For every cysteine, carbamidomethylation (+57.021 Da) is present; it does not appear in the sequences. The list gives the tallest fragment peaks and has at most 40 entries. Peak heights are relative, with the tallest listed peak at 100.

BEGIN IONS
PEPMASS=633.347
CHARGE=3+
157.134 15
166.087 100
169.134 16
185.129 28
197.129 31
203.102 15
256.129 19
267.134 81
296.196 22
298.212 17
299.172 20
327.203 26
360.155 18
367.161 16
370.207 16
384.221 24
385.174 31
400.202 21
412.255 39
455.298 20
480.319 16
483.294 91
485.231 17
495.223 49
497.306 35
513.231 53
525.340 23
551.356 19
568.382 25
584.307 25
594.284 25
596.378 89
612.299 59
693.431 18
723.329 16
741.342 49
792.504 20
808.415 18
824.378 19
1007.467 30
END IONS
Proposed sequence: LAIAAGVPVVPGTEGAVETF
Reliability: 0.90
Chemical formula: C87H140N20O27
Share of listed intensity explained: 49%
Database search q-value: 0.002
Termini: one end was not made by the enzyme
Residues whose order the peaks leave open: L1-A2, A4-G6, P11-E18
Peaks accounted for:
157.134 → a2
166.087 → y1
185.129 → b2
256.129 → PGT internal
267.134 → y2
296.196 → VPV internal
298.212 → b3
299.172 → AAGV internal
327.203 → AIAA internal
385.174 → PGTE internal
497.306 → b6
513.231 → PGTEGA internal
568.382 → a7
596.378 → b7
693.431 → b8
792.504 → b9
1007.467 → y10

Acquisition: The sample was prepared from Sordaria macrospora. Mycelium ground in liquid nitrogen, lysed, SDS-denatured; biotinylated proteins enriched on Strep-Tactin Sepharose, short SDS-PAGE, in-gel trypsin digest, C18 StageTips; nanoLC C18 50 cm, Q Exactive HF, HCD, label-free quantification (MaxQuant). Experimental condition: material: mycelium; medium: Sordaria Westergaard's medium with 50 nM biotin and 40 mg/L arginine; time: 4 days growth; treatment: biotin boost 10 µM, 30 min; extract: biotin affinity purification (Strep-Tactin). Digestion of the proteins employed trypsin. MS used: Q Exactive HF. The software merged each recognised isotope cluster into one peak at charge 1.